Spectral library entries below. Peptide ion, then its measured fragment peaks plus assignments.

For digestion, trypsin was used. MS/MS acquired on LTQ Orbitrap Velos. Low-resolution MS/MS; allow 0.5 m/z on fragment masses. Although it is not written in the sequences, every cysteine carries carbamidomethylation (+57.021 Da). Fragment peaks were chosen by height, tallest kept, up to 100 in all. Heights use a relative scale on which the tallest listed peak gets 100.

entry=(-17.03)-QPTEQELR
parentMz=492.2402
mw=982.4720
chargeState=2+
483.03 (I=100) precursor-H2O^2+;
482.11 (I=71);
474.15 (I=70);
545.37 (I=63) y4;
417.25 (I=49) y3;
475.01 (I=36);
439.30 (I=35) b4;
473.04 (I=32);
696.36 (I=31) b6;
809.43 (I=29) b7;
288.22 (I=27) y2;
448.31 (I=26);
279.17 (I=25);
479.89 (I=25);
388.32 (I=24) y6^2+;
567.36 (I=24) b5;
483.87 (I=23);
469.39 (I=20);
175.13 (I=18) y1;
644.02 (I=18);
654.85 (I=16);
616.41 (I=16);
478.94 (I=16);
605.38 (I=15);
484.95 (I=15);
468.59 (I=14);
461.51 (I=13);
465.51 (I=13);
447.30 (I=13);
421.31 (I=13) b4-H2O;
517.33 (I=13);
379.46 (I=13);
460.49 (I=13);
664.25 (I=12);
470.48 (I=12);
231.14 (I=12);
464.58 (I=12);
674.46 (I=11) y5;
476.14 (I=11);
418.37 (I=10) y3 13C;
476.99 (I=10);
455.52 (I=9);
391.94 (I=9);
480.99 (I=9);
456.43 (I=9);
471.50 (I=9);
446.45 (I=9);
458.58 (I=9);
555.95 (I=9);
438.50 (I=9);
617.47 (I=9);
546.42 (I=8) y4 13C;
457.39 (I=8);
454.42 (I=8);
781.43 (I=8);
463.44 (I=8);
466.52 (I=8);
459.58 (I=8);
359.29 (I=8);
467.65 (I=8);
436.64 (I=8);
411.31 (I=7);
665.27 (I=7);
430.44 (I=7);
635.59 (I=7);
431.50 (I=7);
549.34 (I=7) b5-H2O;
310.21 (I=7) b3;
565.58 (I=7);
678.41 (I=6) b6-H2O;
440.46 (I=6) b4 13C;
697.36 (I=6) b6 13C;
445.55 (I=6);
782.46 (I=6);
444.45 (I=6);
518.36 (I=6);
419.33 (I=6);
568.51 (I=6) b5 13C;
645.07 (I=6);
462.53 (I=6);
434.48 (I=6);
452.50 (I=6);
527.32 (I=6) y4-H2O;
566.73 (I=5);
795.57 (I=5);
341.29 (I=5);
432.43 (I=5);
453.51 (I=5);
429.52 (I=5);
441.60 (I=5);
449.54 (I=5);
428.46 (I=5);
608.56 (I=5);
645.90 (I=5);
393.32 (I=5);
583.33 (I=5);
754.23 (I=5);
280.18 (I=5);
657.42 (I=5) y5-NH3;
389.46 (I=5)
END
Conf.: 99%

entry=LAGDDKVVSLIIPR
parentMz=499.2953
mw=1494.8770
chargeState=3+
656.57 (I=100) y12^2+;
385.26 (I=71) y3;
556.42 (I=58) b11^2+;
403.21 (I=37);
485.53 (I=28);
272.14 (I=27) y2;
490.81 (I=26) b10-H2O^2+;
548.82 (I=26);
516.33 (I=25);
657.47 (I=25);
664.89 (I=23);
698.43 (I=21) y6;
699.42 (I=19);
386.27 (I=18) y3 13C;
692.09 (I=18) y13^2+;
399.85 (I=17) b8^2+;
798.41 (I=17) b8;
612.62 (I=13);
255.09 (I=12) y2-NH3;
304.14 (I=12);
482.34 (I=12);
998.52 (I=11) b10;
483.40 (I=11);
885.44 (I=11) b9;
598.40 (I=11);
472.27 (I=10) b5;
881.39 (I=10);
185.09 (I=10) b2;
443.40 (I=10) b9^2+;
557.36 (I=9);
685.33 (I=9);
349.84 (I=9) y6^2+;
611.40 (I=9) y5;
486.41 (I=9);
540.15 (I=9);
306.30 (I=9) y5^2+;
488.41 (I=8);
587.34 (I=8);
983.40 (I=8);
701.35 (I=8);
899.40 (I=8);
799.40 (I=7) b8 13C;
700.39 (I=6);
886.43 (I=6) b9 13C;
647.29 (I=6);
570.45 (I=6) y10^2+;
456.51 (I=6);
547.51 (I=6);
613.50 (I=6);
999.57 (I=6) b10 13C;
648.02 (I=5);
492.05 (I=5);
484.47 (I=5);
507.72 (I=5);
481.39 (I=5);
882.43 (I=5);
399.08 (I=5);
814.40 (I=5);
450.28 (I=5);
517.36 (I=5);
542.55 (I=5);
478.06 (I=5);
249.79 (I=5);
357.23 (I=5) b4;
428.13 (I=5);
175.08 (I=5) y1;
273.15 (I=4);
813.38 (I=4);
201.14 (I=4);
912.27 (I=4);
407.59 (I=4);
404.23 (I=4);
157.16 (I=4);
614.40 (I=4);
258.58 (I=4);
351.03 (I=4);
662.96 (I=3);
900.38 (I=3);
199.10 (I=3);
442.58 (I=3);
589.53 (I=3);
692.93 (I=3);
429.21 (I=3);
797.67 (I=3);
487.41 (I=3);
387.35 (I=3);
173.14 (I=3);
447.94 (I=3);
686.29 (I=3);
476.96 (I=3);
867.42 (I=3) b9-H2O;
480.23 (I=3);
633.02 (I=3);
526.35 (I=3);
434.90 (I=3);
441.42 (I=2);
984.52 (I=2);
468.35 (I=2);
658.38 (I=2);
171.05 (I=2)
END
Conf.: 99%